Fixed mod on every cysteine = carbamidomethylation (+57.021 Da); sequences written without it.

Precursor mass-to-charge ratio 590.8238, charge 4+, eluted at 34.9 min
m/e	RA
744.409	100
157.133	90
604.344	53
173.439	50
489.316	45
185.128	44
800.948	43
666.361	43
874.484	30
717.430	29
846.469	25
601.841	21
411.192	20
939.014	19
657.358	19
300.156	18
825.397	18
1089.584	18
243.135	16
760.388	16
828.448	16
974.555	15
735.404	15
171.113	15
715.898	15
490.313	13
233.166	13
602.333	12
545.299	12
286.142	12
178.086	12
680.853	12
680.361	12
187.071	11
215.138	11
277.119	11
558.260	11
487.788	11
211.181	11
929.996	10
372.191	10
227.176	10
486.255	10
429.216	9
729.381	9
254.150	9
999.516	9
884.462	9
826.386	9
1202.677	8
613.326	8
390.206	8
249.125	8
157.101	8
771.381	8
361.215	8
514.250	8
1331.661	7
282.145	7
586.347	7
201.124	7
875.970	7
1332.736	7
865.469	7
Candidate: ALEGLEFLGVELDKEIN(+0.98)SVRK [0.99]
Calculated monoisotopic mass: 2359.2635 Da | Intensity explained: 72% | Bond coverage: 14 of 20 | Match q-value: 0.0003 | Source protein: Acetate kinase (ackA, Q8RED7) | Measured neutral mass: 2359.266 Da | Order taken from the database: A1-L2, E3-L5, S18-K21
Peak labels: a2 = 157.13 | internal-GL = 171.11 | b2 = 185.13 | internal-EG = 187.07 | internal-LE-CO = 215.14 | internal-LE = 243.14 | internal-EF-CO = 249.13 | internal-EF = 277.12 | internal-LEG-H2O = 282.15 | internal-GVE = 286.14 | internal-LEG = 300.16 | internal-ELDK = 486.26 | y8++ = 487.79 | y4 = 489.32 | y9++ = 545.30 | y10++ = 601.84 | y5 = 604.34 | b6 = 613.33 | y11-H2O++ = 657.36 | y11++ = 666.36 | y12++ = 715.90 | y6 = 717.43 | y13-H2O++ = 735.40 | y13++ = 744.41 | b7 = 760.39 | y14++ = 800.95 | y7-H2O = 828.45 | y7 = 846.47 | y15-H2O++ = 865.47 | y15++ = 874.48 | y16-H2O++ = 930.00 | y16++ = 939.01 | y8 = 974.56 | y9 = 1089.58 | y10 = 1202.68

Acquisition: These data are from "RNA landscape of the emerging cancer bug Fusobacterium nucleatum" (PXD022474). Sample source (organism): Fusobacterium nucleatum subsp. nucleatum ATCC 23726. Experimental condition: strain: ATCC 23726. The protease used was trypsin. Data were collected with HCD fragmentation on Orbitrap Fusion.